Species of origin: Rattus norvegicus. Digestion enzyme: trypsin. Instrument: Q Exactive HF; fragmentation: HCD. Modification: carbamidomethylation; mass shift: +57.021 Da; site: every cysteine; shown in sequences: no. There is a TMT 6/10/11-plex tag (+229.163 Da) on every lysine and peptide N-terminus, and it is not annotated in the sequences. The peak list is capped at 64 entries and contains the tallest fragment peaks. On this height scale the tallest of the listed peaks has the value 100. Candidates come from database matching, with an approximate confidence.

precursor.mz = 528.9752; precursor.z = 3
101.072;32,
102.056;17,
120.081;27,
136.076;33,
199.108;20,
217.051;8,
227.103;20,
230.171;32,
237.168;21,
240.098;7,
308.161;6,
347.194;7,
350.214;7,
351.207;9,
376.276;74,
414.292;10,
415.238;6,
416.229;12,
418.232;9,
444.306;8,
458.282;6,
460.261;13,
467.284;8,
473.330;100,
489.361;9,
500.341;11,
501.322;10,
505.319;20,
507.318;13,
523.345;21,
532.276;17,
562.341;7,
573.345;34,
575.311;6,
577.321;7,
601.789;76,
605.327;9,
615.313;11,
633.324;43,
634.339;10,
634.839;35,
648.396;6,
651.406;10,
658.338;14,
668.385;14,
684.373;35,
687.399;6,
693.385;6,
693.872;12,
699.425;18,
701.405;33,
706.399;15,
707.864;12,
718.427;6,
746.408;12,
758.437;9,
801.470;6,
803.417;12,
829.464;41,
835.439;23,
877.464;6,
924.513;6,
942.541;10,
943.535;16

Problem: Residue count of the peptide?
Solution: 9 residues.

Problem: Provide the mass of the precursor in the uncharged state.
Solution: The value is 1583.904 Da, the product of (m/z − 1.00728) and 3.

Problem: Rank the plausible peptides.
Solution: TLFDEVQFK (0.99)

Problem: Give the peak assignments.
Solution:
* 101.072 = imm(Q)
* 102.056 = imm(E)
* 120.081 = imm(F)
* 230.171 = intact tag
* 376.276 = y1
* 444.306 = b2
* 523.345 = y2
* 651.406 = y3
* 706.399 = b4
* 835.439 = b5